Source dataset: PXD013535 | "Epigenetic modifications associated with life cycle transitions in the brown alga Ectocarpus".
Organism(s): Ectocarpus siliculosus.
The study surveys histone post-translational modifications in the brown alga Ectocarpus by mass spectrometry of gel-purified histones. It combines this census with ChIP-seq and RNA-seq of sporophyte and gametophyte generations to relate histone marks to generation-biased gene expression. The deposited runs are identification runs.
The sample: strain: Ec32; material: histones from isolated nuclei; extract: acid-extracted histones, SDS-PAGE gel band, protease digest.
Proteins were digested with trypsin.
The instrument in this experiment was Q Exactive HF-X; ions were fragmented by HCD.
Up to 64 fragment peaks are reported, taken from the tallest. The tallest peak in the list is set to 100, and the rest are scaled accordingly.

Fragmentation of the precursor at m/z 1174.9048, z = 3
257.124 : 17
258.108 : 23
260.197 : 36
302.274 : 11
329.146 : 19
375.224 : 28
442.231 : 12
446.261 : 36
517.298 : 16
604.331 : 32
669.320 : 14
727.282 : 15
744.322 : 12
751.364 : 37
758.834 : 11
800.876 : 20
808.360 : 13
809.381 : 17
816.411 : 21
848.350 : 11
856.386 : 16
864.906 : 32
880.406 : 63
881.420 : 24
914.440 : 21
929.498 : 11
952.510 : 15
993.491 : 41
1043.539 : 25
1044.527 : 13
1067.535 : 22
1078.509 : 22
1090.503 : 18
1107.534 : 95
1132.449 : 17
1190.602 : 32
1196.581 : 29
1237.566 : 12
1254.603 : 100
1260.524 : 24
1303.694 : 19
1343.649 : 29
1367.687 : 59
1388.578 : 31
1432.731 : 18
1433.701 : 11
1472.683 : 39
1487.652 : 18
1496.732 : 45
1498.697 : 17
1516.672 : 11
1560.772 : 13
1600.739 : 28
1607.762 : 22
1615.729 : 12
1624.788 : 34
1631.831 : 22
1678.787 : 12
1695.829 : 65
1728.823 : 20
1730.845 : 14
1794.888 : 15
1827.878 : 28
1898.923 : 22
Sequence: IVKPEGQEADEFEQQVAQELFNLEM[Oxidation]SAADIK
Probability correct: 0.99
Mods: oxidation on M25
Precursor mass error: +1.5 ppm
Cleavages seen: 21 of 30
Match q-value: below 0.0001
Species: Ectocarpus siliculosus
Measured neutral mass: 3521.693 Da
Order not shown by the fragments: I1-A9, I30-K31
Annotated peaks: 1254.60 = y11, 1107.53 = y10, 1695.83 = y15, 880.41 = y8, 1367.69 = y12, 1496.73 = y13, 993.49 = y9, 1472.68 = b13, 751.36 = y7, 260.20 = y2, 446.26 = y4, 1624.79 = y14, 1190.60 = y11-CH4SO, 604.33 = y6, 864.91 = b15++, 1196.58 = b11, 1343.65 = b12, 375.22 = y3, 1600.74 = b14, 1827.88 = b16, 1043.54 = y10-CH4SO, 258.11 = internal QE, 1067.54 = b10, 1078.51 = b19++, 1898.92 = b17, 1631.83 = y15-CH4SO, 1607.76 = y14-NH3, 816.41 = y8-CH4SO, 914.44 = b16++, 800.88 = b14++, 329.15 = internal QEA, 1303.69 = y12-CH4SO, 1432.73 = y13-CH4SO, 1090.50 = y10-NH3, 257.12 = internal QQ, 517.30 = y5, 856.39 = b15-NH3++, 952.51 = b9, 1794.89 = y16, 1678.79 = y15-NH3, 1237.57 = y11-NH3, 442.23 = internal AQEL, 929.50 = y9-CH4SO